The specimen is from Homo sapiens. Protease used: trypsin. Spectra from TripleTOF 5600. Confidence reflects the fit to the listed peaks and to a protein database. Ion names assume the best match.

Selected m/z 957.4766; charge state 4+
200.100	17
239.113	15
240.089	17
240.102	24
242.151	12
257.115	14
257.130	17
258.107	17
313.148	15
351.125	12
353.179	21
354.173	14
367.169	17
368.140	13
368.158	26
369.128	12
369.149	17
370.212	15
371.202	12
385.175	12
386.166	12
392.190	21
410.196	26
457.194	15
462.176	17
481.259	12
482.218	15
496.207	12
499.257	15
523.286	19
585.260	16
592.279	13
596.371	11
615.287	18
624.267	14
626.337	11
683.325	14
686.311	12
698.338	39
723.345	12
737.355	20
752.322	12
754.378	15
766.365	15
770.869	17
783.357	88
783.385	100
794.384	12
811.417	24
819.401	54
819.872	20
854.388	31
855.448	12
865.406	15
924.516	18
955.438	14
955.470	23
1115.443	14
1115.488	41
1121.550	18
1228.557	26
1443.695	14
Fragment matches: y5 at 615.287, y6 at 686.311, y7 at 783.385, y7++ at 392.190, y9 at 955.470, y10 at 1115.488, y11 at 1228.557, y11+++ at 410.196, y14++ at 770.869, y15++ at 819.401, b2 at 200.100, b5 at 585.260, b6 at 698.338, b7 at 811.417, b8 at 924.516, y25-NH3++ at 1443.695, int PSQ at 313.148, int QQE-H2O at 368.158, int QQE at 386.166, int PPSQL at 523.286
First choice: AQQEQLLLQKQLQQQQQQPPSQLC[Carbamidomethyl]TAPASSHER
How sure: 90%
Other candidates: none found
PTMs: carbamidomethylation on C24
Molecular formula: C160H264N52O55S
Monoisotopic mass: 3825.9180 Da
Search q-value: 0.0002
Taxon: Homo sapiens
Neutral mass: 3825.877 Da
Order not fixed by the main ion series: A1-Q2, Q3-Q5, Q9-Q18, P20-Q22, T25-A26, S29-R33